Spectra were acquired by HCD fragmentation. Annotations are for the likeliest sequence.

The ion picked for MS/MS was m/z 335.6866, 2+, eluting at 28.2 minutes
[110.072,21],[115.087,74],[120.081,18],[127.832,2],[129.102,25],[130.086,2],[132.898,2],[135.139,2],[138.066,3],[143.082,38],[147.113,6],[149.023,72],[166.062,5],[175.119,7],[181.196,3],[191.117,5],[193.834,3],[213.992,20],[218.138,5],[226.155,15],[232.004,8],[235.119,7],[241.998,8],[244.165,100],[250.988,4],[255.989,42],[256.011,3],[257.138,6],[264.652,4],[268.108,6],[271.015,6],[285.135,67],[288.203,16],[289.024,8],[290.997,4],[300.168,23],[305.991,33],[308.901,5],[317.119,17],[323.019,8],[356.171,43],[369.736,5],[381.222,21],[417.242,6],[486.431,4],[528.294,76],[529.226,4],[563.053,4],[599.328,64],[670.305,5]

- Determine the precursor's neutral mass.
  In daltons, 669.359, from (m/z − 1.00728) × 2.

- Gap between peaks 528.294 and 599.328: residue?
  Observed 71.034, residue mass 71.037, matched to alanine (A).

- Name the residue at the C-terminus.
  Lysine (K).

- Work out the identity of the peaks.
  y(1) +K 147.113 | y(2) +P 244.165 | y(3) +H 381.222 | y(4) +F 528.294 | y(4)^2 264.652 | y(5) +A 599.328 | y(5)^2 300.168 | b(2) +AA 143.082 | y(1)-H2O 129.102 | y(1)-NH3 130.086 | y(2)-H2O 226.155 | a(2) 115.087 | int. HP 235.119 | int. FH-CO 257.138 | int. FH 285.135 | int. AFH 356.171 | imm H 110.072 | imm F 120.081

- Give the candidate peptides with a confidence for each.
  AAFHPK (near certain, 98%)